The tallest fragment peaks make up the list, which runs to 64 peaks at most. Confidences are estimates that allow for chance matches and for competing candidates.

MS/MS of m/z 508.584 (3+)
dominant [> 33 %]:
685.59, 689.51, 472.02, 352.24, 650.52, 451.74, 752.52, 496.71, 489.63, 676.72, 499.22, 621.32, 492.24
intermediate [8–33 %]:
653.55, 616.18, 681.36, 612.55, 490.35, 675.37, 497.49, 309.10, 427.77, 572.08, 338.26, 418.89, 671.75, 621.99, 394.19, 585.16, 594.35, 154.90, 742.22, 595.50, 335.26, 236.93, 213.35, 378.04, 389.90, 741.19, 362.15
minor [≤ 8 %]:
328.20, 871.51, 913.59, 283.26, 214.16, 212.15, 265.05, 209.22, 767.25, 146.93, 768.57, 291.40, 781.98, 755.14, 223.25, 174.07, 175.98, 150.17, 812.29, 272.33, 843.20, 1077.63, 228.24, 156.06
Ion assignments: 146.93 is y_1 +K, 594.35 is y_4 +HYF, 681.36 is y_5 +S, 871.51 is y_6 +W[Trp->Kynurenin], 291.40 is y_6 3+, 572.08 is y_8 2+ +RD, 621.32 is y_9 2+ +V, 685.59 is y_10 2+ +Q, 489.63 is y_11 3+ +P, 154.90 is b_2 +GP, 283.26 is b_3 +Q, 653.55 is b_6 +VRD, 616.18 is b_10 2+, 689.51 is b_11 2+ +F, 265.05 is b_3-H2O
Hits: {"GPQVRDW[Trp->Kynurenin]SHYFK": "probable"}
Modifications: oxidation to kynurenine on W7 | Bonds covered: 9 of 11 | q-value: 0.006 | Organism: Homo sapiens | Neutral mass: 1522.730 Da | Order not shown by the fragments: R5-D6, H9-Y10

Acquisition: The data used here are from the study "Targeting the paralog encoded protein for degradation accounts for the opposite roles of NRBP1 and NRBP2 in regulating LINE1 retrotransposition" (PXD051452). The sample was sourced from Homo sapiens. The study asks how the paralogous pseudokinases NRBP1 and NRBP2 regulate LINE1 retrotransposition. Endogenous NRBP1/2 was immunoprecipitated from MCF-7 cells with an antibody recognising both proteins and compared with a normal rabbit IgG control, in three replicates, to define the interactome. The sample: strain: MCF-7; material: cells; extract: immunoprecipitate, in-gel trypsin digest. Digested with trypsin. Fragments were measured at unit resolution, so match them within 0.5 m/z.